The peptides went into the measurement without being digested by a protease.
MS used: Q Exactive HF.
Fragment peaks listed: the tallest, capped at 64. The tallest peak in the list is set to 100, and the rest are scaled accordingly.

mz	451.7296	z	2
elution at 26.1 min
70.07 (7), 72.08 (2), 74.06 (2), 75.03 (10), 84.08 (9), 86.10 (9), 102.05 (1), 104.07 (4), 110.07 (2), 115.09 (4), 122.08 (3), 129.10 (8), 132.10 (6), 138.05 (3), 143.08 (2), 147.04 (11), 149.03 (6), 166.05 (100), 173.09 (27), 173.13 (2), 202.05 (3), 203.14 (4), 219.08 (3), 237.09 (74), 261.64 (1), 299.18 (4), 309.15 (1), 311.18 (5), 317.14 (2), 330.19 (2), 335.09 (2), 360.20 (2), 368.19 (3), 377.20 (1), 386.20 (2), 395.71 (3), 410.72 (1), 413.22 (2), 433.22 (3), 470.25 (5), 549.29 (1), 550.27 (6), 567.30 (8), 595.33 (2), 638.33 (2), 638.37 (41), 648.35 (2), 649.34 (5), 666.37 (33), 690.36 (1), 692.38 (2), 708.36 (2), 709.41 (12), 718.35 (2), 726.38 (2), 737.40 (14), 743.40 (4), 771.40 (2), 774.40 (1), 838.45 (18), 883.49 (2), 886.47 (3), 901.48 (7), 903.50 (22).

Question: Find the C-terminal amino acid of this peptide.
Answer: Methionine [M].

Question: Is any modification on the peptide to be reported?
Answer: Yes. Mods: oxidation on M9.

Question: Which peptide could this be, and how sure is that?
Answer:
  AARNGPVAM(+15.99) [0.99]

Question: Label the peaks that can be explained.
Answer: y1 166.05, y2 237.09, b2 143.08, b3 299.18, b4 413.22, b5 470.25, b6 567.30, b7 666.37, b8 737.40, y1-CH4SO 102.05, y2-CH4SO 173.09, y2-H2O 219.08, b6-H2O 549.29, b6-NH3 550.27, b7-H2O 648.35, b7-NH3 649.34, b8-H2O++ 360.20, a2 115.09, a7 638.37, a8 709.41, NGPV internal 368.19, imm P 70.07, imm V 72.08

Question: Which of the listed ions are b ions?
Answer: b2, b3, b4, b5, b6, b7 and b8.